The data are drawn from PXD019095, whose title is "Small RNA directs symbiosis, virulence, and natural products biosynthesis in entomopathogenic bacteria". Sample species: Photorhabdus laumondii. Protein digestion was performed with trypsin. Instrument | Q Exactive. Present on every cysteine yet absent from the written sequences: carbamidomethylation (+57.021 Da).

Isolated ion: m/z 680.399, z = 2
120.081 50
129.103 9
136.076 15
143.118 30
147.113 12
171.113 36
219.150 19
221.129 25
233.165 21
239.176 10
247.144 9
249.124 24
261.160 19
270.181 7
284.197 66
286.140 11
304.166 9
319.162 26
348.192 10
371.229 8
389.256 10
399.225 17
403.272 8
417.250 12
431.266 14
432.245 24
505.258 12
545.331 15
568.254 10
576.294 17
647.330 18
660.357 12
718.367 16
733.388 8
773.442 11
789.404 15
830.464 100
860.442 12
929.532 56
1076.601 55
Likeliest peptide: GLIFVGLDIIGDK
Probability: 99%
Modified residues: none | Theoretical neutral mass: 1358.7810 Da | Matched intensity: 76% | From protein: Glutathione synthetase (gshB, Q7M7H8) | Position in protein: 266-278 | Species: Photorhabdus laumondii | Precursor neutral mass: 1358.783 Da
Fragment ions:
147.113	y1
319.162	y3
432.245	y4
545.331	y5
660.357	y6
773.442	y7
830.464	y8
929.532	y9
1076.601	y10
171.113	b2
284.197	b3
431.266	b4
129.103	y1-H2O
143.118	a2
403.272	a4
219.150	internal FV-CO
233.165	internal IF-CO
247.144	internal FV
261.160	internal IF
270.181	internal VGL
286.140	internal GLD
304.166	internal FVG
399.225	internal GLDI
417.250	internal IFVG
120.081	immonium F